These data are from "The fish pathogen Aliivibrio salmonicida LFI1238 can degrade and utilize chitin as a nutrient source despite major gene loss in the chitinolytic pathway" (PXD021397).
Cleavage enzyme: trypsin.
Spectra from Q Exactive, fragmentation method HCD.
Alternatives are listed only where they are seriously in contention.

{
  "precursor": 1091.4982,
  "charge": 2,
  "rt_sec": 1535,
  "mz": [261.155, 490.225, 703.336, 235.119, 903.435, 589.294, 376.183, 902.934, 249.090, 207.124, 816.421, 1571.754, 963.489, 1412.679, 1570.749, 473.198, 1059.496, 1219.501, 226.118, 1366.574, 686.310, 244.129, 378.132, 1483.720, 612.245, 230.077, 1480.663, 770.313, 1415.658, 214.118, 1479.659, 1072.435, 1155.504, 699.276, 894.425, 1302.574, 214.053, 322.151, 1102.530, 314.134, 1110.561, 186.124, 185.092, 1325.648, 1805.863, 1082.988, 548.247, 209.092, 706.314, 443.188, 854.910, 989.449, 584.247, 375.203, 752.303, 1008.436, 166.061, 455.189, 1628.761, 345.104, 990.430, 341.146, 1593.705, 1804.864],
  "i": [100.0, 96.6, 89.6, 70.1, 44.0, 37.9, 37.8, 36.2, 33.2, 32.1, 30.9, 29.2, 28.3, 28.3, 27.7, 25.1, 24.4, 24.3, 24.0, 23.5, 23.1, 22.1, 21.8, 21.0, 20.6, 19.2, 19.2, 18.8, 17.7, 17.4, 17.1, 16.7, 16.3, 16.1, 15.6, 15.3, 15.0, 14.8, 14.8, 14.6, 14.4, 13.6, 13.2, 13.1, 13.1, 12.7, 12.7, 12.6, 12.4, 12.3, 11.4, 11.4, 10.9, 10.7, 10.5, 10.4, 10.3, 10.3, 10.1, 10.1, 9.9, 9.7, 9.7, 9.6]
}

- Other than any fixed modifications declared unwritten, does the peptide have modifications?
  Yes. To report: oxidation on M2.

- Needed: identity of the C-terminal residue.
  Lysine [K].

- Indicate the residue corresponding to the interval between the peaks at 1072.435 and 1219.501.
  Observed 147.066, residue mass 147.068, matched to phenylalanine (F).

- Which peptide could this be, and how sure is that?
  TM[Oxidation]EPHSASSQFFINVNDNK [0.99]

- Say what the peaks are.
  261.155 y2 +NK, 376.183 y3 +D, 490.225 y4 +N, 589.294 y5 +V, 703.336 y6 +N, 816.421 y7 +I, 963.489 y8 +F, 1110.561 y9 +F, 1325.648 y11 +SQ, 1412.679 y12 +S, 1483.720 y13 +A, 1570.749 y14 +S, 1804.864 y16 +PH, 902.934 y16++, 249.090 b2 +TM[Oxidation], 378.132 b3 +E, 612.245 b5 +PH, 699.276 b6 +S, 770.313 b7 +A, 1072.435 b10 +SSQ, 1219.501 b11 +F, 1366.574 b12 +F, 1479.659 b13 +I, 1593.705 b14 +N, 244.129 y2-NH3, 473.198 y4-NH3, 686.310 y6-NH3, 894.425 y16-NH3++, 185.092 b2-CH4SO, 314.134 b3-CH4SO, 548.247 b5-CH4SO, 706.314 b7-CH4SO, 752.303 b7-H2O, 1008.436 b10-CH4SO, 1155.504 b11-CH4SO, 1302.574 b12-CH4SO, 1415.658 b13-CH4SO, 1628.761 b15-CH4SO, 584.247 a5, 1059.496 precursor-CH4SO++, 1082.988 precursor-NH3++, 186.124 internal NV-CO, 207.124 internal PH-CO, 214.118 internal NV, 230.077 internal ND, 235.119 internal PH, 322.151 internal PHS, 375.203 internal FIN, 443.188 internal NVND, 903.435 y16++ isotope, 1480.663 b13 isotope, 1571.754 y14 isotope, 1805.863 y16 isotope

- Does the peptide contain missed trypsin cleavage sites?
  Missed cleavages: none.

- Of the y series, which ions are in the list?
  y2, y3, y4, y5, y6, y7, y8, y9, y11, y12, y13, y14 and y16.

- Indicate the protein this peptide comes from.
  Peptidyl-prolyl cis-trans isomerase (ppiB, B6EH42), residues 88 to 106.